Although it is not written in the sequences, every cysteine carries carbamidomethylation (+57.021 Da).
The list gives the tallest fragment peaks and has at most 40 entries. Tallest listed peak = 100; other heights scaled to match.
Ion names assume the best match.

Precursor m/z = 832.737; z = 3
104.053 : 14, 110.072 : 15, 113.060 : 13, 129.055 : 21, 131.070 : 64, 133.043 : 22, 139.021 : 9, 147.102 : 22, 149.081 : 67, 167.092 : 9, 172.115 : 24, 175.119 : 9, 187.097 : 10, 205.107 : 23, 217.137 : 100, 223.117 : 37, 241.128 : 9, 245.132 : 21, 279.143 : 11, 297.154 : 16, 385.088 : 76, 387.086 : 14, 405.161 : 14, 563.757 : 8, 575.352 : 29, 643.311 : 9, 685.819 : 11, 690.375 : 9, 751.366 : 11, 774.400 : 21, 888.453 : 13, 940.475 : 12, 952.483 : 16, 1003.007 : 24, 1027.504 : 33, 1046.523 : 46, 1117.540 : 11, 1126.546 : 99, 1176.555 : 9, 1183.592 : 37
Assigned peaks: 104.053: imm(M); 110.072: imm(H); 133.043: imm(C(cam)); 175.119: y1; 217.137: a2; 245.132: b2; 405.161: b3; 575.352: y5; 685.819: b12 2+; 690.375: y6; 751.366: y20 3+; 774.400: y14 2+; 888.453: y16 2+; 940.475: y8; 952.483: y17 2+; 1003.007: y18 2+; 1027.504: y9; 1046.523: y19 2+; 1117.540: y20-H2O 2+; 1126.546: y20 2+; 1176.555: b10; 1183.592: y11
Proposed peptide: MICSTQLDRAHGVSSYDTVISR
Confidence in the match: high
Molecular formula: C103H170N32O36S2
Monoisotopic mass: 2495.1897 Da
Bond coverage: 14 of 21
From protein: Low-density lipoprotein receptor (LDLR, P01130)
Species: Homo sapiens
Measured neutral mass: 2495.189 Da

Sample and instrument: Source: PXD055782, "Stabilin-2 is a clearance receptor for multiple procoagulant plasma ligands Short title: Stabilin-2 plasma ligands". The sample was sourced from Homo sapiens. The digestion used trypsin. For these measurements the instrument was Q Exactive and fragmentation was done by HCD.